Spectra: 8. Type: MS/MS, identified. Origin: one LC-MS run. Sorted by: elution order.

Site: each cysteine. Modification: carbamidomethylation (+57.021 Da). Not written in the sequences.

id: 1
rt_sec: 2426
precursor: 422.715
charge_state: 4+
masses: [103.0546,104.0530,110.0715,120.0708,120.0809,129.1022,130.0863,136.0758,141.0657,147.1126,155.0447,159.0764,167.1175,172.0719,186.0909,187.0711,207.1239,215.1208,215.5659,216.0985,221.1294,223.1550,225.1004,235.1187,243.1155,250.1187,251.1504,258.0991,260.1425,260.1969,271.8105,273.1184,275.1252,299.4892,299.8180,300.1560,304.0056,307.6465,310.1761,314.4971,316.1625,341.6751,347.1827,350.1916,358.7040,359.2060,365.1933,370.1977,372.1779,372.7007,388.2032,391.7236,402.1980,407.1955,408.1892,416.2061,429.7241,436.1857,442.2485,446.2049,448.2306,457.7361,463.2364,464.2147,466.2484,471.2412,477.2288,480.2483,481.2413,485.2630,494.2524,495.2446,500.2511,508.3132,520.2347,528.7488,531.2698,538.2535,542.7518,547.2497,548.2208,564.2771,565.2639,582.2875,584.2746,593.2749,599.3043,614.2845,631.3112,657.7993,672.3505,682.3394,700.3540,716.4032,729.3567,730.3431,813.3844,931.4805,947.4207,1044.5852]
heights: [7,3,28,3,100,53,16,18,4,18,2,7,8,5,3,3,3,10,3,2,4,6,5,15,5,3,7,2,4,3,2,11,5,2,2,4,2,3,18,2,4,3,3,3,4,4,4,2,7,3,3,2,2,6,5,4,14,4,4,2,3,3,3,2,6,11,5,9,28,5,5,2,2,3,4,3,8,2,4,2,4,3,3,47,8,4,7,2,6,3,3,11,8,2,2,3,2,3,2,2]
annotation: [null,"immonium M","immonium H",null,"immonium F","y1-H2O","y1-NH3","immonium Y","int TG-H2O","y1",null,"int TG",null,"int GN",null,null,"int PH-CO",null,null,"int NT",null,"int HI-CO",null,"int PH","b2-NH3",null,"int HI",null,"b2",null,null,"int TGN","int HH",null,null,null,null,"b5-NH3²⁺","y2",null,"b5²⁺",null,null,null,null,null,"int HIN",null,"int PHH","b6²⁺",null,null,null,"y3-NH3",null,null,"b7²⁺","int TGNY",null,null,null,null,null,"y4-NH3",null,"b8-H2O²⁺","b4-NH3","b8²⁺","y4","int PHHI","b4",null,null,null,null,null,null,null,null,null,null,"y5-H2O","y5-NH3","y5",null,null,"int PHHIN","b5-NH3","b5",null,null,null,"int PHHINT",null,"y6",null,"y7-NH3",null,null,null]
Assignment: KMPHHINTFTGNYK - firm, 99%
Mods: none
Chemical formula: C76H114N22O20S
Calculated mass: 1686.8300 Da
Bonds covered: 10 of 13
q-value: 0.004
Measured neutral mass: 1686.831 Da

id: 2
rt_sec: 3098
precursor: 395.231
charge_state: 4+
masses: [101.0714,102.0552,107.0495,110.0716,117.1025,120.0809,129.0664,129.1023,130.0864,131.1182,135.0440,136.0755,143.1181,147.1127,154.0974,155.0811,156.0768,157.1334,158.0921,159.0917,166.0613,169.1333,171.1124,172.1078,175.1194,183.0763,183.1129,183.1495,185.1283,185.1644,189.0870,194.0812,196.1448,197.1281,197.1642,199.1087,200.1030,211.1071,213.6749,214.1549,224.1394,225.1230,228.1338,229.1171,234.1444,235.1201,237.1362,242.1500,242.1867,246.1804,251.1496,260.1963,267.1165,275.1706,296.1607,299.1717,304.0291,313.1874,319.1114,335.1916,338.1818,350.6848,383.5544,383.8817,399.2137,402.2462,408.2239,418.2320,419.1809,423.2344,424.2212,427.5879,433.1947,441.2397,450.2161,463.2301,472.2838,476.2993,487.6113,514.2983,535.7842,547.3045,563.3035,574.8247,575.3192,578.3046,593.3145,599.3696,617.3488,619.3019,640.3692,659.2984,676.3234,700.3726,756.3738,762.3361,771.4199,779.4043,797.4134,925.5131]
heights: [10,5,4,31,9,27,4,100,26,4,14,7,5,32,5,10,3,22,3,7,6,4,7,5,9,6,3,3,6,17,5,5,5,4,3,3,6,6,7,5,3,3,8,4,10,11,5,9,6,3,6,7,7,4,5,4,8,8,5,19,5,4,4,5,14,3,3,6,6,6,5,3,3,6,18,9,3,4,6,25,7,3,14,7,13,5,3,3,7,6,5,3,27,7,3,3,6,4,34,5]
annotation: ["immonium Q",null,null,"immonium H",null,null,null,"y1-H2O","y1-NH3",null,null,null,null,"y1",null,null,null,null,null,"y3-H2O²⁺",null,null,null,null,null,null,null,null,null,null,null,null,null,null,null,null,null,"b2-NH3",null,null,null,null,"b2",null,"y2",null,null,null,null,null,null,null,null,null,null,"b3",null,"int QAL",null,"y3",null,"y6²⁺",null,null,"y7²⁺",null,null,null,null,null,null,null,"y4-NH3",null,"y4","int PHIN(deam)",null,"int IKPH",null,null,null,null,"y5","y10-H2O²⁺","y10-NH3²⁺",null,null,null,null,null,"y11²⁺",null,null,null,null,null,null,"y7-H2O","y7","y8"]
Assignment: VQALQIKPHIN(deam)TSK - firm, 99%
Mods: deamidation on N11
Chemical formula: C70H120N20O21
Calculated mass: 1576.8937 Da
Bonds covered: 10 of 13
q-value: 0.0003
Measured neutral mass: 1576.895 Da

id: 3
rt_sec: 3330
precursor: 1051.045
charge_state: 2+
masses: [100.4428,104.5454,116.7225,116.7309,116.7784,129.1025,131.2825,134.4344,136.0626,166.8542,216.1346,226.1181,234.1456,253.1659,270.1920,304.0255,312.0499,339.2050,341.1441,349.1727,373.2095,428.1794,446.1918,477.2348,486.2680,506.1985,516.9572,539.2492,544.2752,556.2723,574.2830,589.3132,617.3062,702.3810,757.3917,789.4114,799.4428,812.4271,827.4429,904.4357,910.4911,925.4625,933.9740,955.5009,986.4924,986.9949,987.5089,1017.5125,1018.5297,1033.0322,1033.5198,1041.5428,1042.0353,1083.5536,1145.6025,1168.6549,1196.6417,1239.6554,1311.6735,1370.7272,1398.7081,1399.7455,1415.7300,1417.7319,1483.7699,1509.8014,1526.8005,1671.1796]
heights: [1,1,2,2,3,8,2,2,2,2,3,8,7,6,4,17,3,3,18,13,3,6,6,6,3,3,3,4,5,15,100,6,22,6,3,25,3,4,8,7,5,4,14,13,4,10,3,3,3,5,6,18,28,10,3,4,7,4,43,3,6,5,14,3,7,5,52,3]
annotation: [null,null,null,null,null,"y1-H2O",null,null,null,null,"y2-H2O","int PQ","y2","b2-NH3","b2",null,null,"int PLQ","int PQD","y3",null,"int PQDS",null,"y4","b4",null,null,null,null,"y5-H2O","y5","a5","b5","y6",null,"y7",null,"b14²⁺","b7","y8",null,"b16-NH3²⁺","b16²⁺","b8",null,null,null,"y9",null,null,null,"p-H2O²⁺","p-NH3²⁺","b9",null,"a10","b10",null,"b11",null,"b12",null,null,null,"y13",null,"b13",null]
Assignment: IRESMPLQQLDSKPQDSK picked at isotope +1 - firm, 99%
Mods: none
Chemical formula: C88H150N26O31S
Calculated mass: 2099.0681 Da
Bonds covered: 13 of 17
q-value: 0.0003
Measured neutral mass: 2100.075 Da (M+1 peak)

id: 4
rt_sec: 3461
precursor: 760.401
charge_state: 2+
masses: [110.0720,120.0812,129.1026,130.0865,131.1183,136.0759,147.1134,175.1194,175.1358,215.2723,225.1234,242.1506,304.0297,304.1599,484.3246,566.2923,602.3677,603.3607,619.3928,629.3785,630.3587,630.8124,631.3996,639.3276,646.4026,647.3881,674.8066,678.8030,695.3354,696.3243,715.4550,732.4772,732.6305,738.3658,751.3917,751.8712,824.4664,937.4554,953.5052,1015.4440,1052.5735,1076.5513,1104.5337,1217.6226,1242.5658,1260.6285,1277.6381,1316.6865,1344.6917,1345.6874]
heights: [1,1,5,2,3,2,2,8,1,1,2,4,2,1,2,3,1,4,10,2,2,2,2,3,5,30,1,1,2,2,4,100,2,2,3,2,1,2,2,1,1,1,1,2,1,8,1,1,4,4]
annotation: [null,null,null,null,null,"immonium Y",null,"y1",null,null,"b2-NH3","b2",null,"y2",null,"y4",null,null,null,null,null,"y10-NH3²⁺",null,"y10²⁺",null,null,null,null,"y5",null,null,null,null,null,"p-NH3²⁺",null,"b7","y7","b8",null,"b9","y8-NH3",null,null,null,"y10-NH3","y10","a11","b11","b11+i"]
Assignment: IQPSRIEEVYER picked at isotope +1 - firm, 99%
Mods: none
Chemical formula: C66H107N19O22
Calculated mass: 1517.7838 Da
Bonds covered: 7 of 11
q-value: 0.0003
Measured neutral mass: 1518.787 Da (M+1 peak)

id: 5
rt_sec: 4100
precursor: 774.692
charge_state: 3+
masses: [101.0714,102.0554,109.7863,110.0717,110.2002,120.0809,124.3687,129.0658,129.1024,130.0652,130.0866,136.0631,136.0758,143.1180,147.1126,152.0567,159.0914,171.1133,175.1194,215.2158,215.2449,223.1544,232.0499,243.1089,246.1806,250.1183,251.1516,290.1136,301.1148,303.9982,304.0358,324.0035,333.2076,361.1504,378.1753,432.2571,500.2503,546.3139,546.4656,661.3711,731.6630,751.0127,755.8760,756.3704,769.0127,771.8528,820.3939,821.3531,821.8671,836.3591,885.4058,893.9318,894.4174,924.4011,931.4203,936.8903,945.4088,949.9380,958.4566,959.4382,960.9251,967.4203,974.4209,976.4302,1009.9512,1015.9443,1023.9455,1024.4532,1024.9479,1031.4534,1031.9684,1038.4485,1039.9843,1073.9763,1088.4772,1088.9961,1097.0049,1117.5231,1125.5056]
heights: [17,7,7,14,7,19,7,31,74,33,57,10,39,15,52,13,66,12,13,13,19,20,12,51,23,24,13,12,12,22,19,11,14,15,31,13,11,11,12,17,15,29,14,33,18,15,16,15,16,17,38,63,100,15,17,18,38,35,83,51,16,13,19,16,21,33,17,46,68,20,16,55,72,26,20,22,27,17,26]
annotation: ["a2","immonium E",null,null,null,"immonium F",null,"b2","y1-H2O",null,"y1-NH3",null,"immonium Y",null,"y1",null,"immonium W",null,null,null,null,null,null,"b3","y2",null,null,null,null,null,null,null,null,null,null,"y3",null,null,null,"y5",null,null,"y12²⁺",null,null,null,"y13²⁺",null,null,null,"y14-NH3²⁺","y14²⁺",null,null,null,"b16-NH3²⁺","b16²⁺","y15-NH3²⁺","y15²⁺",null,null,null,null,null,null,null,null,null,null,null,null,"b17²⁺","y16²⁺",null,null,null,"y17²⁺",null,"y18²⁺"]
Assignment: AGNYEFESYRGDRDTQWVK picked at isotope +1 - firm, 99%
Mods: none
Chemical formula: C102H145N29O34
Calculated mass: 2320.0509 Da
Bonds covered: 11 of 18
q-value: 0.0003
Measured neutral mass: 2321.054 Da (M+1 peak)

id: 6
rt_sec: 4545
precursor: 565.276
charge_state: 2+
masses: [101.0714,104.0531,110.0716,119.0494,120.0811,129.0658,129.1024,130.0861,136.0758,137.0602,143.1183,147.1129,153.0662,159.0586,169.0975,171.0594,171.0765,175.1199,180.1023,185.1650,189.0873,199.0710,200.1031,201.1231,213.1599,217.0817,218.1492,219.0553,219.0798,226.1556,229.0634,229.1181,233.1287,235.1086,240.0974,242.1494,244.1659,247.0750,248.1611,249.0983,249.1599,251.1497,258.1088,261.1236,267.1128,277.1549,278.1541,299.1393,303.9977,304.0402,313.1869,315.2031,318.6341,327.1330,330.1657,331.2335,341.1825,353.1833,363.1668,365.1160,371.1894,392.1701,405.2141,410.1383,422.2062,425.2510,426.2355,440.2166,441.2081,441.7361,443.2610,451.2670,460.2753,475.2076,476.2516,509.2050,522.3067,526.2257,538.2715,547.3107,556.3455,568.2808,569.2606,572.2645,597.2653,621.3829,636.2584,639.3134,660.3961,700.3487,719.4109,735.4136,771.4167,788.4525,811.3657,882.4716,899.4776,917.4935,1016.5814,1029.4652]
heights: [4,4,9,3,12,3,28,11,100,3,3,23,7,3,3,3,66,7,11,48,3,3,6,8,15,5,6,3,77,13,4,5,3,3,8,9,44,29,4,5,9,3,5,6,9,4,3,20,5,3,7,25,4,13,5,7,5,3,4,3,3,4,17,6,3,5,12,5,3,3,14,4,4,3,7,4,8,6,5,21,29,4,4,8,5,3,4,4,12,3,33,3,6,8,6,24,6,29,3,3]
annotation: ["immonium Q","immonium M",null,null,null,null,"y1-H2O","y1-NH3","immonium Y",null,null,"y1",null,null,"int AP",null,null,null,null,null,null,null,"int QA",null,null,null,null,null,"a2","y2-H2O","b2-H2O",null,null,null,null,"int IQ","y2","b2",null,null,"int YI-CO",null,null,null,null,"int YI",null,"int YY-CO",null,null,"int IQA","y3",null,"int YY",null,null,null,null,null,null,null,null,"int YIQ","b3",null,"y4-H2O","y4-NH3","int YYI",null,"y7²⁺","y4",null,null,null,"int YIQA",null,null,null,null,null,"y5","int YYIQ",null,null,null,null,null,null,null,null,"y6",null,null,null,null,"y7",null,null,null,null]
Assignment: DMYYIQAPK picked at isotope +1 - firm, 99%
Mods: none
Chemical formula: C52H77N11O15S
Calculated mass: 1127.5321 Da
Bonds covered: 7 of 8
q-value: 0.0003
Measured neutral mass: 1128.537 Da (M+1 peak)

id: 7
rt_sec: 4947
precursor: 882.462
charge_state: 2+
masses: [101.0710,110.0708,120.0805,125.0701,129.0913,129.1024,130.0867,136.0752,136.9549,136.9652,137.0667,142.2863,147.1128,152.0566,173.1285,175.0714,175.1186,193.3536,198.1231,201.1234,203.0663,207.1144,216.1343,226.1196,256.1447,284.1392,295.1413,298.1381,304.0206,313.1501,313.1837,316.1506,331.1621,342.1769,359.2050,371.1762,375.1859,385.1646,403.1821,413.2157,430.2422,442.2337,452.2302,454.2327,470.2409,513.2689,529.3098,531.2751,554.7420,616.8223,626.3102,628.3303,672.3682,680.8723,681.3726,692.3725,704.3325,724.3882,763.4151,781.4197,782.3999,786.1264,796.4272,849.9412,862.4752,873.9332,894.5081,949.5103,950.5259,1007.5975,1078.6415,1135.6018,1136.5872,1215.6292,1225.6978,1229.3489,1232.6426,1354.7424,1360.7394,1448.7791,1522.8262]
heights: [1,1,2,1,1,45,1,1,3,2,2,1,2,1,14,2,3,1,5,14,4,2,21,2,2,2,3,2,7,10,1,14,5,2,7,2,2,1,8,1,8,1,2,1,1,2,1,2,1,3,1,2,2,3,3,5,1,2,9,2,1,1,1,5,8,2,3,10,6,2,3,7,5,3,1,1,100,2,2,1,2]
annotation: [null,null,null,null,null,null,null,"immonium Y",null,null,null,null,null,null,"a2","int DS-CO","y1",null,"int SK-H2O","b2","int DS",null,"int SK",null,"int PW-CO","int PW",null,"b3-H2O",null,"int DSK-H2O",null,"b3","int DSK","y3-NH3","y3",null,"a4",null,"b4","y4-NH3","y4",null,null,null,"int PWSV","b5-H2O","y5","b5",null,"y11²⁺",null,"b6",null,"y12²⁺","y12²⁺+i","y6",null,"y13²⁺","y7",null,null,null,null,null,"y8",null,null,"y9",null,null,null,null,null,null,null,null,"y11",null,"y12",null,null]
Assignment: SLDSKPWSVAYVAPSR picked at isotope +1 - firm, 99%
Mods: none
Chemical formula: C80H123N21O24
Calculated mass: 1761.9050 Da
Bonds covered: 13 of 15
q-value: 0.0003
Measured neutral mass: 1762.909 Da (M+1 peak)

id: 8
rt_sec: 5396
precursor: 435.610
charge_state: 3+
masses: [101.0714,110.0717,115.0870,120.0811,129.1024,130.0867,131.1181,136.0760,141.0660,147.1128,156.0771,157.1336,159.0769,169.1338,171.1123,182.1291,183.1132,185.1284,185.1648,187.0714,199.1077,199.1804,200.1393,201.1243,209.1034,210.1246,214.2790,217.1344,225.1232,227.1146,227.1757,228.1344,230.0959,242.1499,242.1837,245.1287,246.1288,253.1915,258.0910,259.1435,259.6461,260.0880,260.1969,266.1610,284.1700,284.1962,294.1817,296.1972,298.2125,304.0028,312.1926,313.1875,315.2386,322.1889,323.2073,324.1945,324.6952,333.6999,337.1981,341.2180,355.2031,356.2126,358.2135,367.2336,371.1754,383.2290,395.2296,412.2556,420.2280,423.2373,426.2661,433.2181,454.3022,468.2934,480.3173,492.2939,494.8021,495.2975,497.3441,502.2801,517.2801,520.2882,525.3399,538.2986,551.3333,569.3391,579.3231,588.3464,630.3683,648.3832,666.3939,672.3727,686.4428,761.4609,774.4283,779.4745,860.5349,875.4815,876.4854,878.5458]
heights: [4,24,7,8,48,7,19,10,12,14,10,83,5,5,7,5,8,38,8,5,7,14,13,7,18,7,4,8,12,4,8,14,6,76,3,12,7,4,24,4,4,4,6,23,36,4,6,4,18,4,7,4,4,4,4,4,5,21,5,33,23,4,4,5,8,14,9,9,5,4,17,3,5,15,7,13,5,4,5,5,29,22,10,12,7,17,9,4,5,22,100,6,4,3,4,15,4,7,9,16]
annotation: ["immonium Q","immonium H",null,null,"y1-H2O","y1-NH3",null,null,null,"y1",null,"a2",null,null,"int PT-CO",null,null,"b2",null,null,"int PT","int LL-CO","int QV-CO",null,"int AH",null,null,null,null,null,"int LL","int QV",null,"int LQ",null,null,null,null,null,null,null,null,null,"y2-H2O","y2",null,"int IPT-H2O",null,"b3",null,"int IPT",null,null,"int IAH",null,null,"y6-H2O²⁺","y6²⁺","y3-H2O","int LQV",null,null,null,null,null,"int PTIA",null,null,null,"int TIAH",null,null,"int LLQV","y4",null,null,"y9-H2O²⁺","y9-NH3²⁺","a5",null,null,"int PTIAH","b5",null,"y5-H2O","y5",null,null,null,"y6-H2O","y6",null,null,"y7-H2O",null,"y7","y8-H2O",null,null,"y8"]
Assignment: ALLQVIPTIAHK picked at isotope +1 - firm, 99%
Mods: none
Chemical formula: C61H106N16O15
Calculated mass: 1302.8024 Da
Bonds covered: 9 of 11
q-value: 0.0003
Measured neutral mass: 1303.808 Da (M+1 peak)

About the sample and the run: Organism(s): Helicobacter cinaedi CCUG 18818 = ATCC BAA-847. The sample: strain: ATCC BAA-847. Proteolytic enzyme: trypsin. Acquisition was done on Q Exactive HF.